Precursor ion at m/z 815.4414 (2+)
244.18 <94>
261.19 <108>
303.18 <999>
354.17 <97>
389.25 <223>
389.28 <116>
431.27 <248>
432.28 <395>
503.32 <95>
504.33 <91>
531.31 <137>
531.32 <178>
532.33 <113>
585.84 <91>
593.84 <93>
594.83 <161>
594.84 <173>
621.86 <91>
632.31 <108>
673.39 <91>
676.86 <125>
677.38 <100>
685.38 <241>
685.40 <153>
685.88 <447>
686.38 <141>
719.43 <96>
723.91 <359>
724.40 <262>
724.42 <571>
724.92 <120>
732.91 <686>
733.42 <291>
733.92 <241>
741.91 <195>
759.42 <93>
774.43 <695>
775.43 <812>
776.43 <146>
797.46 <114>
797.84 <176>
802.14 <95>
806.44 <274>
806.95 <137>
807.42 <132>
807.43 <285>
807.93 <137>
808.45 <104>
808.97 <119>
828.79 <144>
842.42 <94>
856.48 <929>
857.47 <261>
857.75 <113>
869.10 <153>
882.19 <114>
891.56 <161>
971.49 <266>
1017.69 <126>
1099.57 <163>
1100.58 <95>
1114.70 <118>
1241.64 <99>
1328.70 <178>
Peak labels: 303.18 y2; 431.27 y3; 759.42 y7; 856.48 y8; 971.49 y9; 1099.57 y10; 585.84 y11++; 1241.64 y12; 685.38 y13++; 741.91 y14++; 261.19 b2; 389.25 b3; 531.32 b5; 774.43 b7; 432.28 a4; 503.32 a5; 732.91 b14++ or y14-H2O++; 806.44 precursor-H2O++; 857.47 y8 M+1; 1100.58 y10 M+1
Candidates:
1. FLQAAKDPSAVAKHF: 99%
Modified residues: none | Chemical formula: C76H116N20O20 | Mass error: +0.5 ppm | Matched intensity: 45% | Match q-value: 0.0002 | Taxon: Homo sapiens | Order not fixed by the main ion series: S9-A12, H14-F15

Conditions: The biological material was derived from Homo sapiens. Proteogenomic atlas of the healthy human neural retina, combining long-read RNA sequencing, whole-genome sequencing and shotgun proteomics to find novel transcript and protein isoforms. Neural retina from three donors without visual impairment was digested with several proteases to maximise coverage and searched against a custom database of predicted novel open reading frames. Sample details: material: neural retina; clinical group: healthy (no visual impairment). enzyme=chymotrypsin. The data come from timsTOF Pro 2. Fragments were measured at unit resolution, so match them within 0.5 m/z.